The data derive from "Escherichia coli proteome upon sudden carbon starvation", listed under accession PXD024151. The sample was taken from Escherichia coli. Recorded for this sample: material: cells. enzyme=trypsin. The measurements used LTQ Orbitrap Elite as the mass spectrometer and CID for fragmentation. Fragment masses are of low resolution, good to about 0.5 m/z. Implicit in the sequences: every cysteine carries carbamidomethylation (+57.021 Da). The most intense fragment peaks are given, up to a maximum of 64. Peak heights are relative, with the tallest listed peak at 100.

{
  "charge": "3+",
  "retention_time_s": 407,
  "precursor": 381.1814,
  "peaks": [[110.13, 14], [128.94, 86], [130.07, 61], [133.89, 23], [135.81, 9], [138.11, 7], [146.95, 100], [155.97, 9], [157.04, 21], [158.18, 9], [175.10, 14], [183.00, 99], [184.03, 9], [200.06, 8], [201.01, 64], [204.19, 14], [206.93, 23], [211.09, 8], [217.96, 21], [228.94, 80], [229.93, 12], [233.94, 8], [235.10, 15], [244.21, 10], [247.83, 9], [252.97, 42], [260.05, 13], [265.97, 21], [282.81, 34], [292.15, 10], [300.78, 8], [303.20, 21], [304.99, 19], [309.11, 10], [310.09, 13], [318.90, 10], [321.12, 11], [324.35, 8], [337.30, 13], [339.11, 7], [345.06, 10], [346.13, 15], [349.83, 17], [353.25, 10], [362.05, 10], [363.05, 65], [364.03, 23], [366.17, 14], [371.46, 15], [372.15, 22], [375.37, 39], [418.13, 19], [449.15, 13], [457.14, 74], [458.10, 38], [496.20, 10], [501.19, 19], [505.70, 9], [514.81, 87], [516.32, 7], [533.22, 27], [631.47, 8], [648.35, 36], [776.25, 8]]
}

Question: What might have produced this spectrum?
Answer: LDHKDDRQD
Match confidence: 0.99

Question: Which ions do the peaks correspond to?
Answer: imm H 110.13 | y1 133.89 | a2 201.01 | b2-H2O 211.09 | b2 228.94 | b4^2 247.83 | y5^2 324.35 | b6^2 363.05 | b3 366.17 | precursor-H2O^3 375.37 | y3 418.13 | y7^2 457.14 | y8^2 514.81 | y4 533.22 | y5 648.35 | y6 776.25

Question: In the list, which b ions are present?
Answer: b2, b3, b4 and b6.